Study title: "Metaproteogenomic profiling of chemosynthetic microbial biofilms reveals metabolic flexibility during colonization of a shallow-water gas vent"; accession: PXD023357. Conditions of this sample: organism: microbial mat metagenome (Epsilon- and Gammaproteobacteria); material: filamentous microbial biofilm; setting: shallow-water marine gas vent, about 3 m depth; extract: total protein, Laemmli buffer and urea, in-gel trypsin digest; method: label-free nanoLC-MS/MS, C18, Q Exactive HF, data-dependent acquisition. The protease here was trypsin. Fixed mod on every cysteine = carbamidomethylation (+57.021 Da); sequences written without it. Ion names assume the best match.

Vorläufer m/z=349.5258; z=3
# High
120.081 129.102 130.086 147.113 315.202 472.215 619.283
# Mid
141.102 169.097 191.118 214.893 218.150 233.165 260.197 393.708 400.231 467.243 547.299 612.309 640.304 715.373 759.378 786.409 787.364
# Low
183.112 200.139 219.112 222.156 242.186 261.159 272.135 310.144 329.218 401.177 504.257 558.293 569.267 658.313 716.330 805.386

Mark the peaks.
120.081: imm(F), 129.102: y1-H2O, 130.086: y1-NH3, 141.102: int PA-CO, 147.113: y1, 169.097: int PA, 191.118: int FA-CO, 200.139: y2-H2O, 218.150: y2, 219.112: int FA, 233.165: a2, 261.159: b2, 272.135: int RD, 315.202: y3, 393.708: y7^2, 401.177: int ERD, 467.243: y8^2, 472.215: int AERD, 504.257: int FAER, 715.373: y6, 786.409: y7

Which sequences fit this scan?
LFAERDPAK (confident)

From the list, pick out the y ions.
y1, y2, y3, y6, y7 and y8.